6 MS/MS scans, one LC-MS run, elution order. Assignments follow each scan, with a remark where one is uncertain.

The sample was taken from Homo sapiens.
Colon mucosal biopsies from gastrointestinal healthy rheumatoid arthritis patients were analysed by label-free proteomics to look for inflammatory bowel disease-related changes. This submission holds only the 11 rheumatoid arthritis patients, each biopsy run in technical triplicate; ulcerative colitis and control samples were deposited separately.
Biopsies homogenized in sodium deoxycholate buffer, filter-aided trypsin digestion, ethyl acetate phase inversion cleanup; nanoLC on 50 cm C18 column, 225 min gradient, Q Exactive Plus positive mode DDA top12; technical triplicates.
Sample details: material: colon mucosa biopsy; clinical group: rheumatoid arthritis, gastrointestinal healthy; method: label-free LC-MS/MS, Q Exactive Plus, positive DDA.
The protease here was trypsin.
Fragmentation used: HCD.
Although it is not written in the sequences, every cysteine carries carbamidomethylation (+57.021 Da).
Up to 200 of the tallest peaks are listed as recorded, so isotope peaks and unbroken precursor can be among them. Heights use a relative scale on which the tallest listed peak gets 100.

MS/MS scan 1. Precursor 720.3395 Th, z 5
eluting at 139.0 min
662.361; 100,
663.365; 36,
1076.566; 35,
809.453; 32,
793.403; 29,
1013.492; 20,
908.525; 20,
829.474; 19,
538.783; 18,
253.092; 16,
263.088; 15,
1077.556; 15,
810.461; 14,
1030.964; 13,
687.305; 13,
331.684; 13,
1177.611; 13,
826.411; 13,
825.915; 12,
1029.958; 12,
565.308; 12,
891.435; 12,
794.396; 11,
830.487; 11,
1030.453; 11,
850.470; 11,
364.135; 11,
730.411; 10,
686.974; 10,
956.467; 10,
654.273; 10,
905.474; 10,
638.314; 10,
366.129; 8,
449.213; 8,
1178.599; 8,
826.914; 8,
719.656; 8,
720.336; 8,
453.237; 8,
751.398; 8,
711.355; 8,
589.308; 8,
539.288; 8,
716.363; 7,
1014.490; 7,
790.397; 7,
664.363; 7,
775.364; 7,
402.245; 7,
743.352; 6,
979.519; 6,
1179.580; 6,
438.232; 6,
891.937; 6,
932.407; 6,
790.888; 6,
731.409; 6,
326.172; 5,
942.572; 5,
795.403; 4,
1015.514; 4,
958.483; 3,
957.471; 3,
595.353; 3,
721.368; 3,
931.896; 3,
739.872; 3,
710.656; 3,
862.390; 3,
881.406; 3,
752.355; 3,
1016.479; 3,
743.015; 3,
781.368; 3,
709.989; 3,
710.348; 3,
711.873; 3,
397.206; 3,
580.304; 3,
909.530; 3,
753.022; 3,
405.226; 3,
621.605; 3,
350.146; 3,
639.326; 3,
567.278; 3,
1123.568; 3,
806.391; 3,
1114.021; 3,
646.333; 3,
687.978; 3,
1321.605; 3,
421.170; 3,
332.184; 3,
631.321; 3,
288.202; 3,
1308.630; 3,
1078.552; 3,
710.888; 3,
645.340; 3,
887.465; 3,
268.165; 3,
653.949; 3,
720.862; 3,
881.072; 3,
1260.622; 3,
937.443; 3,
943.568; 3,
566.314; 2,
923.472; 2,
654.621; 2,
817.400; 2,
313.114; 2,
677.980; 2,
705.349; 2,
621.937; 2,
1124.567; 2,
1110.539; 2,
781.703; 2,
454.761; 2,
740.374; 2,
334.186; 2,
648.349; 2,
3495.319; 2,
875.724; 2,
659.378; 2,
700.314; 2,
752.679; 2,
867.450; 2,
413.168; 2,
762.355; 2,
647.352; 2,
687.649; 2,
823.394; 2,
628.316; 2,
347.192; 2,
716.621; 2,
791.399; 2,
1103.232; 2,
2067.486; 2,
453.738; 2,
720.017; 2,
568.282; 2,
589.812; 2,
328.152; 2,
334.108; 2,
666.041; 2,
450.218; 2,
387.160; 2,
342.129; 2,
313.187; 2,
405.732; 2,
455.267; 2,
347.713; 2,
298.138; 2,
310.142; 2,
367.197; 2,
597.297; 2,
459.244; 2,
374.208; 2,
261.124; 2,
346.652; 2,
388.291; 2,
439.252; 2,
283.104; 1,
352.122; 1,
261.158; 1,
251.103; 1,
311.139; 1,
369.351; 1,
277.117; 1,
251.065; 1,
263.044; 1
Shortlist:
* VPHDPVALEEHFRDDDEGPVSNQGYMPYLNR isolated at M+1 (85%)
Modifications: none
Formula: C157H230N44O52S
Order taken from the database: V1-H3, P5-V6, L8-E9, E10-G18, P19-V20, N22-Q23, L29-R31
Fragment matches:
662.361  y5
663.365  y5 13C
793.403  y6
1013.492  y8
687.305  b18^3 13C
331.684  y5^2
1029.958  b18^2
565.308  y4
1030.453  b18^2 13C
686.974  b18^3
956.467  y7
449.213  b4
716.363  b7
1014.490  y8 13C
664.363  y5 13C2
402.245  y3
958.483  b9
957.471  y7 13C
881.406  b24^3 13C
752.355  b20^3
781.368  b21^3
397.206  y6^2
350.146  int. PHD
332.184  y5^2 13C
645.340  b6
268.165  int. PVA
881.072  b24^3
566.314  y4 13C
781.703  b21^3 13C
334.186  b3
450.218  b4 13C
387.160  int. RDD
374.208  int. PYL

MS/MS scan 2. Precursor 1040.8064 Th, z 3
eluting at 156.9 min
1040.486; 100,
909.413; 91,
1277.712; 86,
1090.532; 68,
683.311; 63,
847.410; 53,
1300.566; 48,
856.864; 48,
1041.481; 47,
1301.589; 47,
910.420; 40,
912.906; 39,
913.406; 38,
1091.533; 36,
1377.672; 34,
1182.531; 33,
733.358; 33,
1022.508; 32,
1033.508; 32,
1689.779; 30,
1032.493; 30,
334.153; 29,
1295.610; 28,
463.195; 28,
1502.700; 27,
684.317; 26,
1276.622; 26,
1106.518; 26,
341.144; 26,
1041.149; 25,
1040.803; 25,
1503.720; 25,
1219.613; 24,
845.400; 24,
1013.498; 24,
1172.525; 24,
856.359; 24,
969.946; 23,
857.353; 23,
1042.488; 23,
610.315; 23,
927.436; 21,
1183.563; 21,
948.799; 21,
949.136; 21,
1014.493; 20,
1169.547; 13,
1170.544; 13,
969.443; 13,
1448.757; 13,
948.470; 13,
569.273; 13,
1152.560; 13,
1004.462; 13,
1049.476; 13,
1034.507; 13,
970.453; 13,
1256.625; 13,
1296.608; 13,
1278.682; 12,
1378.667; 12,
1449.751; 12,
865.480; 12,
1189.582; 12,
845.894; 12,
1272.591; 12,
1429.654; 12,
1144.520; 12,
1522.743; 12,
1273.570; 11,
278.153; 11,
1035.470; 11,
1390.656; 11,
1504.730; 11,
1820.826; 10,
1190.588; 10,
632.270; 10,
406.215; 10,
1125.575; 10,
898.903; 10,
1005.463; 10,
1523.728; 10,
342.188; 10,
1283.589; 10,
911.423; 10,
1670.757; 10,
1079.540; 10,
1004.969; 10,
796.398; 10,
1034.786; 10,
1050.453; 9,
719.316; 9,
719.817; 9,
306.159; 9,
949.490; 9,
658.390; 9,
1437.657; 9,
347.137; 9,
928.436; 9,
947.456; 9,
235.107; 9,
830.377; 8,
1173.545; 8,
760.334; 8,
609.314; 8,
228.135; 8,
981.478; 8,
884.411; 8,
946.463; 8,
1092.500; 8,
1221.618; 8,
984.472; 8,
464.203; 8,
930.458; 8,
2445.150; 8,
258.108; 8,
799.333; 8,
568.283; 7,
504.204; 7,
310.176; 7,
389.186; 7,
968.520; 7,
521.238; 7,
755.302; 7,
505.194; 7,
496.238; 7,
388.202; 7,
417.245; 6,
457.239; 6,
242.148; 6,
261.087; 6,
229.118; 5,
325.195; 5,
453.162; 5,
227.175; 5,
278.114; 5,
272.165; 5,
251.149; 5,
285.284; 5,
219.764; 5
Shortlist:
* NARPEDLMNMQHCNLLCLPENYQMK isolated at M+1 (90%)
Modifications: only the fixed ones
Formula: C129H207N39O41S5
Order taken from the database: N1-R3, P4-E5, P19-N21, M24-K25
Fragment matches:
909.413  y7
683.311  b6
1300.566  b11
856.864  b14^2 13C
910.420  y7 13C
912.906  b15^2
913.406  b15^2 13C
1182.531  y9
1022.508  y8
1295.610  y10
684.317  b6 13C
341.144  int. PEN
1172.525  b10
856.359  b14^2
969.946  b16^2 13C
927.436  b8
969.443  b16^2
569.273  y4
1049.476  b17^2
970.453  b16^2 13C2
1296.608  y10 13C
1272.591  a11
1144.520  a10
1522.743  y12
278.153  y2
632.270  int. PENYQ
406.215  y3
342.188  b3
911.423  y7 13C2
796.398  b7
1034.786  p-NH3^3
719.316  b12^2
719.817  b12^2 13C
1437.657  b12
928.436  b8 13C
799.333  b13^2
568.283  b5
389.186  y3-NH3
521.238  b9^2
505.194  int. MNMQ
388.202  y3-H2O

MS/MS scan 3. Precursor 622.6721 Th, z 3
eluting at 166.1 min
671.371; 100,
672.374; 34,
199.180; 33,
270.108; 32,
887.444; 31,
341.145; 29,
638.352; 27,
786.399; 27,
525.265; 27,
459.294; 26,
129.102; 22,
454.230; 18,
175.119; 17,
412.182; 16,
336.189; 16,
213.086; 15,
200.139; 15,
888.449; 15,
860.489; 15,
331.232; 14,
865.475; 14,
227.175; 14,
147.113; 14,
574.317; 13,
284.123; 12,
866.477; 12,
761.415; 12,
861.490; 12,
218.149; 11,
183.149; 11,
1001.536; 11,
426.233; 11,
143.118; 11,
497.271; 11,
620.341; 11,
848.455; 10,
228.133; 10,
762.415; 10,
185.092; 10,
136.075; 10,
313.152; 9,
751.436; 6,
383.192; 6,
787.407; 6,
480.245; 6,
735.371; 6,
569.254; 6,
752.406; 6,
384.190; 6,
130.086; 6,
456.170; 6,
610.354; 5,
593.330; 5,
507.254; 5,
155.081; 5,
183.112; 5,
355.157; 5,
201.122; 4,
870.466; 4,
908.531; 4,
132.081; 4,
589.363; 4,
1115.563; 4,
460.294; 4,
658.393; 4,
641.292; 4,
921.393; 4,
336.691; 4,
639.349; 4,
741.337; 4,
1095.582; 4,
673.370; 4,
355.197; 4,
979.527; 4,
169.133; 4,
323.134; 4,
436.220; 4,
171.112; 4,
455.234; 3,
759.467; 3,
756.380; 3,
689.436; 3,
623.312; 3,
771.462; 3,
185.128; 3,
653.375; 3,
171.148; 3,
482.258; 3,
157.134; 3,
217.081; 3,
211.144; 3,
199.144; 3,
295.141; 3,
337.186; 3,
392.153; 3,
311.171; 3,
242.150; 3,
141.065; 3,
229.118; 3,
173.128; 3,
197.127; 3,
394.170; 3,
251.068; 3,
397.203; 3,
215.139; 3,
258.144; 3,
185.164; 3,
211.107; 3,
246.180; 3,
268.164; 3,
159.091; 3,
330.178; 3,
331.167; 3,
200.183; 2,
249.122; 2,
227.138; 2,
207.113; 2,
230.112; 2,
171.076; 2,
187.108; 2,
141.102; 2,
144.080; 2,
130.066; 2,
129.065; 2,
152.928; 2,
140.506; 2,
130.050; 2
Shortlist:
* LLGPDAAINLTDPDGALAK isolated at M+1 (90%)
Modifications: none
Formula: C82H137N21O28
Order taken from the database: G3-A7, G15-A16
Fragment matches:
671.371  y7
672.374  y7 13C
199.180  a2
270.108  int. GPD
887.444  y9
341.145  int. GPDA
638.352  b7
786.399  y8
525.265  int. PDGALA
459.294  y5
129.102  y1-H2O
454.230  int. PDGAL
336.189  y7^2
213.086  int. PD
200.139  y2-H2O
888.449  y9 13C
331.232  y3
865.475  b9
227.175  b2
147.113  y1
574.317  y6
284.123  int. PDA
866.477  b9 13C
218.149  y2
143.118  int. LG-CO
620.341  b7-H2O
848.455  b9-NH3
228.133  int. IN
185.092  int. PD-CO
751.436  b8
383.192  int. LGPD
787.407  y8 13C
130.086  y1-NH3
610.354  a7
155.081  int. GP
201.122  y2-NH3
460.294  y5 13C
336.691  y7^2 13C
171.112  int. LG
455.234  int. PDGAL 13C
185.128  int. AI
157.134  int. AI-CO
217.081  int. TD
242.150  int. GAL
197.127  int. LT-H2O
215.139  int. LT
268.164  int. LGP
200.183  a2 13C
129.065  int. GA

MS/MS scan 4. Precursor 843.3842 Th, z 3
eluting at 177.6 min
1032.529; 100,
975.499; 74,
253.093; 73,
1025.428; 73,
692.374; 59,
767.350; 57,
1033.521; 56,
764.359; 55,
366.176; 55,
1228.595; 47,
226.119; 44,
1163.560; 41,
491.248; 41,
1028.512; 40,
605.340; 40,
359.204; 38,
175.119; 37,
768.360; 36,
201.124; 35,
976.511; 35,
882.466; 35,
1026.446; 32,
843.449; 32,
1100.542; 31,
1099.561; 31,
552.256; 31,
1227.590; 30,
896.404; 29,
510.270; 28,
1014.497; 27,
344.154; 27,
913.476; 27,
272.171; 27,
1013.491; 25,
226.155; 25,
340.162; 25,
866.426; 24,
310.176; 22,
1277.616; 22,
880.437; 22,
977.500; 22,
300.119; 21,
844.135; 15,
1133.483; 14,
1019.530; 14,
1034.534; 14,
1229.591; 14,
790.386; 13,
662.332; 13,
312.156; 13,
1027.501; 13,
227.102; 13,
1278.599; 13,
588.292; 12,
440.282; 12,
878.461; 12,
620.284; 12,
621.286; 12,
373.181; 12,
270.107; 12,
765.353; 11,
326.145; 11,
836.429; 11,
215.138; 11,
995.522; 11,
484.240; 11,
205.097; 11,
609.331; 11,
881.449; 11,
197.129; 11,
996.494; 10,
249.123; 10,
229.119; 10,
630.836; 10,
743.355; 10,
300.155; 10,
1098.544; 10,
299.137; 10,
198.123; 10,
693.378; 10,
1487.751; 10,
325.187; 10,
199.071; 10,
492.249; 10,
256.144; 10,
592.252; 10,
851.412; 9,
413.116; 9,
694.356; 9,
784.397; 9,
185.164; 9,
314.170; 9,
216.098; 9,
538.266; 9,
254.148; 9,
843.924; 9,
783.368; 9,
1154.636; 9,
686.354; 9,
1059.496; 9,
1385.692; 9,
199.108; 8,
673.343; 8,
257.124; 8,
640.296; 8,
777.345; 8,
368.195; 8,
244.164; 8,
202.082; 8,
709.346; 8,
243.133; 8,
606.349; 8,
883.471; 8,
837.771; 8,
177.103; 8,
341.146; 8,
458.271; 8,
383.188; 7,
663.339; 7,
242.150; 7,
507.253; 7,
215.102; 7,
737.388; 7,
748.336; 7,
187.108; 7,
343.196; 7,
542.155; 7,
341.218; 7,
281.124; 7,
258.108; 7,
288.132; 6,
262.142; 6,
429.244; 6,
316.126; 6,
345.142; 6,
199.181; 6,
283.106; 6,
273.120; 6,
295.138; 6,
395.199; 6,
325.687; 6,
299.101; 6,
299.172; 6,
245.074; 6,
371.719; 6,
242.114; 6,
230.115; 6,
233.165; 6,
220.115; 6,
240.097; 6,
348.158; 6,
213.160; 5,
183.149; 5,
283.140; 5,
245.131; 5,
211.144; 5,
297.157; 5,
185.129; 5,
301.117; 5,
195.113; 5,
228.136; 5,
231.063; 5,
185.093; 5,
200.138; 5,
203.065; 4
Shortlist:
* DHIWSQEEPQNMGPWSFVSPR isolated at M+1 (50%)
* DHIWSQEEPQN[+0.9840]MGPWSFVSPR (30%)
* DHIWSQEEPQ[+0.9840]NMGPWSFVSPR (10%)
Fragment matches (first sequence):
1032.529  y9
975.499  y8
253.093  b2
1025.428  b8
692.374  y6
767.350  b6
366.176  b3
1163.560  y10
605.340  y5
359.204  y3
175.119  y1
768.360  b6 13C
976.511  y8 13C
1026.446  b17-H2O^2
552.256  b4
896.404  b7
1014.497  y9-H2O
272.171  y2
340.162  int. PQN
1277.616  y11
878.461  y7
743.355  y13-NH3^2
693.378  y6 13C
458.271  y4
345.142  int. SQE

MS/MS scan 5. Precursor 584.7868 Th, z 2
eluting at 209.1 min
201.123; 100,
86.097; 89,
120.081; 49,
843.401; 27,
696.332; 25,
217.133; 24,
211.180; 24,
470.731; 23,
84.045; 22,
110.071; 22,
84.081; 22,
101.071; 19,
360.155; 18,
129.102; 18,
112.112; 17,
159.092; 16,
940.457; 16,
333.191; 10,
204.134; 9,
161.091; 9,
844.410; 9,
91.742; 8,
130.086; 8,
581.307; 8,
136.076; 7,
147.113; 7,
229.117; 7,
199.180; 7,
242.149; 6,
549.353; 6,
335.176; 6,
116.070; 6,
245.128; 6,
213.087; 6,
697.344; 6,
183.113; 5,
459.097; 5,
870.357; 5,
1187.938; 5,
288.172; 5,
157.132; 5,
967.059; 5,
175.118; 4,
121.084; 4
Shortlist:
* N[+0.9840]LPFDFTWK (99%)
Modifications: deamidation on N1
Formula: C58H77N11O15
Order taken from the database: N1-L2, F6-T7
Fragment matches:
201.123  a2
86.097  L/I immonium
120.081  F immonium
843.401  y6
696.332  y5
217.133  int. PF-CO
470.731  y7^2
84.081  K-NH3 immonium
360.155  int. PFD
129.102  y1-H2O
159.092  W immonium
940.457  y7
333.191  y2
844.410  y6 13C
130.086  y1-NH3
581.307  y4
147.113  y1
229.117  b2
245.128  int. PF
121.084  F immonium 13C

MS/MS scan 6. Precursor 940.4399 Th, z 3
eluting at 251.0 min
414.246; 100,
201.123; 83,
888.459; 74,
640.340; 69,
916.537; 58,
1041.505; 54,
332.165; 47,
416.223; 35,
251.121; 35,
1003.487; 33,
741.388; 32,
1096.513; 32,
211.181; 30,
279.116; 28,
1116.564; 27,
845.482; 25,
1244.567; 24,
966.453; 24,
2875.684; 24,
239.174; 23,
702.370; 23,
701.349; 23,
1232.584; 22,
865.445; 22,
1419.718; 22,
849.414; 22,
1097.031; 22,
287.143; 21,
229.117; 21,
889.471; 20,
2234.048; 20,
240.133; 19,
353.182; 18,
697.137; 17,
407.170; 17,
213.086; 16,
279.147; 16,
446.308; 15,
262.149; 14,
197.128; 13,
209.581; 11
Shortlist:
* SLMFMQWGQ[+0.9840]LLDHDLDFTPEPAAR (90%)
Modifications: deamidation on Q9
Formula: C127H187N31O38S2
Order taken from the database: S1-L2, F4-Q6, W7-D14, P19-E20, P21-R24
Fragment matches:
414.246  y4
201.123  b2
888.459  y8
640.340  y6
1041.505  y18^2
332.165  b3
251.121  int. MF-CO
1003.487  y9
741.388  y7
1096.513  y19-H2O^2
279.116  int. MF
1116.564  y10
1244.567  y21^2
966.453  b16^2
1097.031  y19-NH3^2
229.117  int. LD
240.133  int. PAA